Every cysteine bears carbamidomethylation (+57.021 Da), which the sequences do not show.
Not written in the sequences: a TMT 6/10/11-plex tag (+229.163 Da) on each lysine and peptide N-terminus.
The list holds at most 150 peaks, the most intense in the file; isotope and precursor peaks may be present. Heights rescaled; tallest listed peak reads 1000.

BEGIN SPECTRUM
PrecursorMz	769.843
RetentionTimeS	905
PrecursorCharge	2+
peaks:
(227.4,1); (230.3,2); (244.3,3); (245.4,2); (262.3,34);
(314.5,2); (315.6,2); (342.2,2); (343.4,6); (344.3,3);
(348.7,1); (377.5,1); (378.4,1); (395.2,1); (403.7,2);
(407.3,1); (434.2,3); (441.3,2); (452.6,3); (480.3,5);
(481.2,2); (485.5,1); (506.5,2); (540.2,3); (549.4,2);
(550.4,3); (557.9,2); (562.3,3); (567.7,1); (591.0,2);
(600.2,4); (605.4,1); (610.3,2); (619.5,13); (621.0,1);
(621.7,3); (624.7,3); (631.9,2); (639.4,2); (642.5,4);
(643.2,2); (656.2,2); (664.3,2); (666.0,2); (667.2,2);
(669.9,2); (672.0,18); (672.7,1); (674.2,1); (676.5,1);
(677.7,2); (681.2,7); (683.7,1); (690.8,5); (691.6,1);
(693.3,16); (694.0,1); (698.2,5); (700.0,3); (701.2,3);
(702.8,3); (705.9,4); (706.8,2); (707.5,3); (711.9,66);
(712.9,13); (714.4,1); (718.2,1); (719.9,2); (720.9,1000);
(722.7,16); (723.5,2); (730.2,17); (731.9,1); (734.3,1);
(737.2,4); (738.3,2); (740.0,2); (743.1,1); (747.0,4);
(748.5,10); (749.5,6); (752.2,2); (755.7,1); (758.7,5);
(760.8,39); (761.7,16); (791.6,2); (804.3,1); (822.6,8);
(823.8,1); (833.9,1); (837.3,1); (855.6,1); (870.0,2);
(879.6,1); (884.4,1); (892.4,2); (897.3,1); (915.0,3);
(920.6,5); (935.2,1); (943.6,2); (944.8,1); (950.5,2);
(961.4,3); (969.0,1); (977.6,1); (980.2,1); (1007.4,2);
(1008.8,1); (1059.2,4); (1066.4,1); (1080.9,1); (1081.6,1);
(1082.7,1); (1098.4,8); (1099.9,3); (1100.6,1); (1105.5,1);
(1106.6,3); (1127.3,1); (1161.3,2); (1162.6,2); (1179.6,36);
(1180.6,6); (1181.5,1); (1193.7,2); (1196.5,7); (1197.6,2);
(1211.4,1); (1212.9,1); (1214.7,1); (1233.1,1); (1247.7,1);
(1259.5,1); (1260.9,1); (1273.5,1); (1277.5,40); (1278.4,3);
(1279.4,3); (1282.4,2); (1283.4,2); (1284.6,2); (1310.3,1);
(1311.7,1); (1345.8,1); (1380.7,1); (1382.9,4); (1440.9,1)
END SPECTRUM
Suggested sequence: LHSGS[Phospho]EGQGDSR
Estimated confidence: 0.45
Other possibilities: LHS[Phospho]GSEGQGDSR [0.40]
Annotation for the leading candidate: 262.3 y2, 720.9 prec-H3PO4(2+), 760.8 prec-H2O(2+), 1277.5 b10, 1278.4 b10 M+1

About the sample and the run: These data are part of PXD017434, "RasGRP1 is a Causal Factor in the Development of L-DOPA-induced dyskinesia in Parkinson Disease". Organism(s): Mus musculus. Recorded for this sample: material: striatum; treatment: L-DOPA; extract: phosphopeptide enrichment (Fe-NTA). enzyme=trypsin. Instrument = Orbitrap Fusion; fragmentation = CID. MS2 resolution: low (0.5 m/z tolerance).